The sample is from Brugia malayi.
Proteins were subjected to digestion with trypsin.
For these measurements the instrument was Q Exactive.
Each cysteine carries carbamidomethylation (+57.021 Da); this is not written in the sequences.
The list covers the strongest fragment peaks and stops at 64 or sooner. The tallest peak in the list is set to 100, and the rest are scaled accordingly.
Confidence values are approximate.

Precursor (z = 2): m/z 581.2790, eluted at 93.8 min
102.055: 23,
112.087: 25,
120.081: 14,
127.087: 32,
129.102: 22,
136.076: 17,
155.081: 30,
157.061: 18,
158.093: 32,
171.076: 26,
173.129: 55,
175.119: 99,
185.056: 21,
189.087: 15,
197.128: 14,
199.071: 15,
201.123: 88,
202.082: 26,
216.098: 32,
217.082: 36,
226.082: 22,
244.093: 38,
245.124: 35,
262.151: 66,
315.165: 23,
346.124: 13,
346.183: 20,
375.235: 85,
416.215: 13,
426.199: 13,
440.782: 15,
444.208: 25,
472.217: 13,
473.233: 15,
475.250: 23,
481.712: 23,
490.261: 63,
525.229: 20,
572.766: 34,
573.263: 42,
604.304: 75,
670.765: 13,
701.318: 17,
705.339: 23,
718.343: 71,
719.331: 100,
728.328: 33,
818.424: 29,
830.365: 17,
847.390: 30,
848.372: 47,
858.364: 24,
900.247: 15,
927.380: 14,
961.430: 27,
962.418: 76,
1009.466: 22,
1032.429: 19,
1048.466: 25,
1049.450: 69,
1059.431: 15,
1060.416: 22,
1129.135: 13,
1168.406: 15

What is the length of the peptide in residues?
10 residues.

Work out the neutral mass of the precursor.
Multiplying (m/z − 1.00728) by 2 gives a neutral mass of 1160.543 Da.

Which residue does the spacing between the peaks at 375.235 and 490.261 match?
Gap 115.026: aspartate (D), residue mass 115.027.

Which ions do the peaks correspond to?
y(1)+ = 175.119, y(2)+ = 262.151, y(3)+ = 375.235, y(4)+ = 490.261, y(5)+ = 604.304, y(6)+ = 718.343, y(7)+ = 847.390, y(8)+ = 961.430, y(9)+ = 1048.466, b(2)+ = 201.123, b(3)+ = 315.165, b(4)+ = 444.208, y(1)-NH3+ = 158.093, y(2)-NH3+ = 245.124, y(4)-NH3+ = 473.233, y(6)-NH3+ = 701.318, y(7)-NH3+ = 830.365, y(8)-H2O++ = 472.217, b(4)-H2O+ = 426.199, a(2)+ = 173.129, a(4)+ = 416.215, parent-NH3++ = 572.766, int(SN) = 202.082, int(NE-CO) = 216.098, int(NE-H2O) = 226.082, int(NE) = 244.093, immonium E = 102.055, immonium R-NH3 = 112.087, parent-NH3++ 13C = 573.263

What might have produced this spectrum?
LSNENNDLSR [0.99]

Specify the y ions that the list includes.
y1, y2, y3, y4, y5, y6, y7, y8 and y9.

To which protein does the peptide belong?
BMA-MYO-3 (Bma-myo-3, A0A1P6BIP7), residues 1294 to 1303 (other genes whose proteins hold it: 1).